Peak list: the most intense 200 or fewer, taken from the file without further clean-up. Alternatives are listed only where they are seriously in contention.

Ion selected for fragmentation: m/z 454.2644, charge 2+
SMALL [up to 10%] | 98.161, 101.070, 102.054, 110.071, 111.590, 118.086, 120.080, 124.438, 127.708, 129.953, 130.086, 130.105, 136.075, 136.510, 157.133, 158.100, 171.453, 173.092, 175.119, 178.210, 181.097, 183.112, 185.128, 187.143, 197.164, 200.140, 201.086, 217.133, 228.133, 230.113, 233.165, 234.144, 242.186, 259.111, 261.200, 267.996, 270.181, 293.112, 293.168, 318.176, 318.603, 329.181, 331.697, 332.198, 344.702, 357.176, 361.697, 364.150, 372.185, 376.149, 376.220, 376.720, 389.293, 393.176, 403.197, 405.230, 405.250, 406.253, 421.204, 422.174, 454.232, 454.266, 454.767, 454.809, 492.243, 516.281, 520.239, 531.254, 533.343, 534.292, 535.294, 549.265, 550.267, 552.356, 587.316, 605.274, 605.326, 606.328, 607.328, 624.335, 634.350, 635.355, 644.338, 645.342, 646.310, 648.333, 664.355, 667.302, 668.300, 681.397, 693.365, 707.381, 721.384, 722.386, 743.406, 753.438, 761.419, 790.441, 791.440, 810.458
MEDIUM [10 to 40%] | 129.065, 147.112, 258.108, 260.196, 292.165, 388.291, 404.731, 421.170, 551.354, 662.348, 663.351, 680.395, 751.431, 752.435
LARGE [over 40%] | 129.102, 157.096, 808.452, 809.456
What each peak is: 147.11: y1; 260.20: y2; 388.29: y3; 551.35: y4; 680.40: y5; 751.43: y6; 376.22: y6++; 808.45: y7; 404.73: y7++; 157.10: b2; 228.13: b3; 357.18: b4; 520.24: b5; 648.33: b6; 761.42: b7; 130.09: y1-NH3; 242.19: y2-H2O; 533.34: y4-H2O; 331.70: y5-H2O++; 790.44: y7-H2O; 743.41: b7-H2O; 129.10: a2; 200.14: a3; 329.18: a4; 492.24: a5; 454.27: parent++; 101.07: int. GA-CO; 129.07: int. GA; 173.09: int. AE-CO; 201.09: int. AE; 258.11: int. GAE; 292.17: int. YK; 293.11: int. EY; 364.15: int. AEY; 403.20: int. EYK-H2O; 405.25: int. YKI; 421.17: int. GAEY; 421.20: int. EYK; 534.29: int. EYKI; 102.05: Imm-E; 136.08: Imm-Y; 130.11: a2 13C; 158.10: b2 13C; 259.11: int. GAE 13C; 261.20: y2 13C; 293.17: int. YK 13C; 332.20: y5-H2O++ 13C; 376.72: y6++ 13C; 389.29: y3 13C; 405.23: y7++ 13C; 406.25: int. YKI 13C; 422.17: int. GAEY 13C; 454.77: parent++ 13C; 535.29: int. EYKI 13C; 552.36: y4 13C; 681.40: y5 13C; 752.44: y6 13C; 753.44: y6 13C2; 791.44: y7-H2O 13C; 809.46: y7 13C; 810.46: y7 13C2
ID: VGAEYKIK, probability 99%
Chemical formula: C42H70N10O12 | Theoretical neutral mass: 906.5175 Da | Precursor mass error: -3.5 ppm | Organism: Flavobacterium johnsoniae | Precursor neutral mass: 906.514 Da | Order taken from the database: none

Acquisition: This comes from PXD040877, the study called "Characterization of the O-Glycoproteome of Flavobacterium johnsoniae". Source species: Flavobacterium johnsoniae UW101. The study characterises the O-glycoproteome of the gliding Bacteroidota bacterium Flavobacterium johnsoniae, identifying glycosylation sites and the major glycan structure. Cells were fractionated into membrane (cell envelope), soluble and culture fluid fractions. Each fraction was separated by SDS-PAGE into 12 bands and analysed. Sample details: strain: UW101; extract: SDS-PAGE gel bands, trypsin digest. Digestion: trypsin. Instrument | Orbitrap Fusion Lumos.